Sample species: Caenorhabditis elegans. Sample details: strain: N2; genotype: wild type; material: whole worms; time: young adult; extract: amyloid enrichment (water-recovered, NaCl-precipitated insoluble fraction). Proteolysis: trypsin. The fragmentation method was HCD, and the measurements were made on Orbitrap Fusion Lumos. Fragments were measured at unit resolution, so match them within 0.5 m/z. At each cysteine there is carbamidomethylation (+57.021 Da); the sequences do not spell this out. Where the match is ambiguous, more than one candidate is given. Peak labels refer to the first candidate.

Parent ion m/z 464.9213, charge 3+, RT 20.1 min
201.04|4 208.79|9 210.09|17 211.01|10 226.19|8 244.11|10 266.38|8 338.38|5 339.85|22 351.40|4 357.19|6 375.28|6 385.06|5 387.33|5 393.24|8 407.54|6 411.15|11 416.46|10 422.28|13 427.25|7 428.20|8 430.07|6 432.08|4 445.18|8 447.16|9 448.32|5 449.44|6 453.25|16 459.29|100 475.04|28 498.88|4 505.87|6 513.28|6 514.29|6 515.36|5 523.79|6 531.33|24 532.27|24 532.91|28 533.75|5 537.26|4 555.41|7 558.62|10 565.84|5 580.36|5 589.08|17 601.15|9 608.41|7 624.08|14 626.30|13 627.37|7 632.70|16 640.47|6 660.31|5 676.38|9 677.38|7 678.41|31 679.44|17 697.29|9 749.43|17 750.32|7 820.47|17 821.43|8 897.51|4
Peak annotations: 208.79 y(3)++, 339.85 y(5)++, 375.28 y(6)++, 393.24 y(10)+++, 427.25 b(4)-H2O, 445.18 b(4), 459.29 precursor-H2O+++, 475.04 y(8)++, 513.28 y(4)-H2O, 531.33 y(4), 589.08 y(10)++, 624.08 b(11)++, 626.30 b(6)-H2O, 632.70 y(11)++, 678.41 y(5), 679.44 y(5) 13C, 749.43 y(6), 750.32 y(6) 13C, 820.47 y(7), 821.43 y(7) 13C
Hits: {"ESLDKAAFDRLK": "99%"}
Share of listed intensity explained: 51%
Backbone bonds with an ion: 9 of 11
Protein: Acetyl-CoA hydrolase (acer-1, Q18599)
Position in protein: 454-465
Protein's organism: Caenorhabditis elegans
Neutral mass: 1391.742 Da
Residues the ladder does not order: L3-D4, R10-L11